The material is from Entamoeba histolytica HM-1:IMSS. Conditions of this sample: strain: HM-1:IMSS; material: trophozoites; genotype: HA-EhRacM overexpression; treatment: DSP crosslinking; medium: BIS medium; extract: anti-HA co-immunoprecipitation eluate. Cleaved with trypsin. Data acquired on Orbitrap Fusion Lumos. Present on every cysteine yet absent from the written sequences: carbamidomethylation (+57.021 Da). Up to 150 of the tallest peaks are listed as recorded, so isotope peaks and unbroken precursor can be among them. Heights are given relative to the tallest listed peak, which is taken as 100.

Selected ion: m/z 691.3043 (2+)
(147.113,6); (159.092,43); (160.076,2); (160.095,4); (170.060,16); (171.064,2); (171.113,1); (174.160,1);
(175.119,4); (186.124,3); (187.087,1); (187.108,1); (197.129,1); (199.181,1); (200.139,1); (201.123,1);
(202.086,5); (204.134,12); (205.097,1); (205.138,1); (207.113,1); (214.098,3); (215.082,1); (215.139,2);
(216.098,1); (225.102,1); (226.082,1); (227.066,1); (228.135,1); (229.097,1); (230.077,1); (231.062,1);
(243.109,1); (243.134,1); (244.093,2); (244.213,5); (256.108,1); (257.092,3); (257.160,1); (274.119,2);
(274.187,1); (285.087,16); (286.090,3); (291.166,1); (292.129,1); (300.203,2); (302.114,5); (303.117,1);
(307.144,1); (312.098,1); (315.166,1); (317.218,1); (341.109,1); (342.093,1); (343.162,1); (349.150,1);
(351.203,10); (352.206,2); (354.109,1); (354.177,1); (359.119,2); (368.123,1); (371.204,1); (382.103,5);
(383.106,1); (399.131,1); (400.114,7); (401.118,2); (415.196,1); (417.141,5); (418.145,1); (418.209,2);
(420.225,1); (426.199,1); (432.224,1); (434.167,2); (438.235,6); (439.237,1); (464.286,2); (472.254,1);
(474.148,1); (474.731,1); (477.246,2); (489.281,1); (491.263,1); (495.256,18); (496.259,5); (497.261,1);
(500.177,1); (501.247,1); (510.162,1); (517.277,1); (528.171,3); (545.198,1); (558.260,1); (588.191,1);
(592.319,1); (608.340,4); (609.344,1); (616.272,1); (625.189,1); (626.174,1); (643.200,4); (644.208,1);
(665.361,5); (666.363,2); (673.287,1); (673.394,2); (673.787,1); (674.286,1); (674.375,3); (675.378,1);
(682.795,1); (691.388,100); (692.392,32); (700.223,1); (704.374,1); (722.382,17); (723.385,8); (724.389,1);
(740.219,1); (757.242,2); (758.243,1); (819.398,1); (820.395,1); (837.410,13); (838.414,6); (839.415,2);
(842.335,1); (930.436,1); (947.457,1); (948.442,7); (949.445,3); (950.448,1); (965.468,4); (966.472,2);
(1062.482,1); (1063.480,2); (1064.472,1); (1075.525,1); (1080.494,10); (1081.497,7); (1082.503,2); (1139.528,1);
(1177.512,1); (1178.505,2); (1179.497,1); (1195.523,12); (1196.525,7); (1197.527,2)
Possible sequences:
1) WDDQDGGIGSFGK [very strong]
Modifications: none; Molecular formula: C60H84N16O22; Mass error: -0.4 ppm; Cleavages seen: 12 of 12; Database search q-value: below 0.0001; Observed mass: 1380.594 Da; Order not shown by the fragments: none
Peak labels:
- 159.092: imm(W)
- 495.256: y5
- 722.382: y8
- 837.410: y9
- 1195.523: y12
- 204.134: y2
- 351.203: y3
- 1080.494: y11
- 723.385: y8 M+1
- 1196.525: y12 M+1
- 948.442: y10-NH3
- 1081.497: y11 M+1
- 147.113: y1
- 438.235: y4
- 838.414: y9 M+1
- 665.361: y7
- 417.141: b3
- 302.114: b2
- 496.259: y5 M+1
- 160.095: imm(W) M+1
- 608.340: y6
- 965.468: y10
- 643.200: b5-NH3
- 949.445: y10-NH3 M+1
- 186.124: y2-H2O
- 528.171: b4-NH3
- 274.119: a2
- 244.093: DQ internal
- 1197.527: y12 M+2
- 1178.505: y12-NH3
- 966.472: y10 M+1
- 1082.503: y11 M+2
- 757.242: b7-NH3
- 352.206: y3 M+1
- 666.363: y7 M+1
- 477.246: y5-H2O
- 359.119: DDQ internal
- 839.415: y9 M+2
- 819.398: y9-H2O
- 724.389: y8 M+2
- 609.344: y6 M+1
- 947.457: y10-H2O
- 439.237: y4 M+1
- 187.108: y2-NH3
- 1177.512: y12-H2O
- 704.374: y8-H2O
- 1062.482: y11-H2O
- 228.135: GGI internal
- 418.145: b3 M+1
- 343.162: DGGI internal
- 399.131: b3-H2O
- 315.166: GIGS internal
- 644.208: b5-NH3 M+1
- 820.395: y9-H2O M+1
- 205.138: y2 M+1
- 700.223: b6-NH3
- 303.117: b2 M+1
- 497.261: y5 M+2
- 950.448: y10-NH3 M+2
- 682.795: precursor-NH3++
- 349.150: GSFG internal
- 545.198: b4
- 474.148: DDQD internal
- 171.113: GI internal
- 231.062: DD internal
- 292.129: GSF internal
- 758.243: b7-NH3 M+1
- 230.077: DGG internal
- 216.098: DQ-CO internal
- 420.225: y4-H2O
- 205.097: FG internal